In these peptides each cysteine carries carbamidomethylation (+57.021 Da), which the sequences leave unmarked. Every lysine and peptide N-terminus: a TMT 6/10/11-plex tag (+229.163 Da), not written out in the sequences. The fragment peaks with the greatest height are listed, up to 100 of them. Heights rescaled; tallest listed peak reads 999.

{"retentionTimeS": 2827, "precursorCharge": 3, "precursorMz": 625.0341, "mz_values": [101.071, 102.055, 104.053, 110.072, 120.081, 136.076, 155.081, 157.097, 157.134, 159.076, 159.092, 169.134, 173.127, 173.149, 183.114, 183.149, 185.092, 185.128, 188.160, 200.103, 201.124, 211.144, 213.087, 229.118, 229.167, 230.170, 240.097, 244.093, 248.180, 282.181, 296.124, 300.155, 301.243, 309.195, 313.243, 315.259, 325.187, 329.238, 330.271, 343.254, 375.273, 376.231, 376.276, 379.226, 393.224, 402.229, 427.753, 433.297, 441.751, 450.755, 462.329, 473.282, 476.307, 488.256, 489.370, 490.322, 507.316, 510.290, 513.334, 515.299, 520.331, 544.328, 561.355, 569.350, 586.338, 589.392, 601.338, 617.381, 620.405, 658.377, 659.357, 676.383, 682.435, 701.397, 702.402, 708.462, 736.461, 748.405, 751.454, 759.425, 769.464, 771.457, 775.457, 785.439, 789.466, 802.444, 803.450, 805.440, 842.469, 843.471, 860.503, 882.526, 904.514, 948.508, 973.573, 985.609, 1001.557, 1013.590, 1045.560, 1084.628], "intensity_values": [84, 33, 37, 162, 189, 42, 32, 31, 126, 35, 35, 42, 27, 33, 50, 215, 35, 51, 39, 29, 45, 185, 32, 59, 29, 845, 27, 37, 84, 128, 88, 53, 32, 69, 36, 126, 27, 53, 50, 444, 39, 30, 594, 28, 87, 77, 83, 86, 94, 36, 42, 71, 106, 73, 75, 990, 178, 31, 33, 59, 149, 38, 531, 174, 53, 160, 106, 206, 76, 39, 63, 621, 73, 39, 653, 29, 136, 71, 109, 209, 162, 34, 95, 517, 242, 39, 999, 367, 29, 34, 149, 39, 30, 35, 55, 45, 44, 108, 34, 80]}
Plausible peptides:
#1 LFPDTPLALDANK: 99%
Mods: only the fixed ones | Formula: C81[13C]8H143N17[15N]2O24 | Theoretical neutral mass: 1872.0762 Da | Cleavages seen: 9 of 12 | Protein: Interleukin enhancer-binding factor 3 (ILF3, Q12906) | Position in protein: 588-600 | Protein's organism: Homo sapiens | Measured neutral mass: 1872.080 Da
Peak assignments:
803.45,b5
490.32,b2
230.17,intact tag
702.40,b4
676.38,y4
376.28,y1
561.36,y3
785.44,b5-H2O
343.25,b1
789.47,y5
183.15,internal PL-CO
120.08,immonium F
211.14,internal PL
860.50,y6
282.18,internal PLA
315.26,a1
157.13,internal LA-CO
1013.59,b7
775.46,a5
1084.63,b8
659.36,y4-NH3
229.12,internal LD
300.16,internal ALD
185.13,internal LA
201.12,internal LD-CO
462.33,a2
658.38,y4-H2O
544.33,y3-NH3
185.09,internal PD-CO
771.46,y5-H2O
843.47,y6-NH3
213.09,internal PD
510.29,internal PLALD

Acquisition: The sample analysed here came from Homo sapiens. Enzymatic digestion was performed using trypsin. Fragment spectra were generated by HCD and measured on Q Exactive.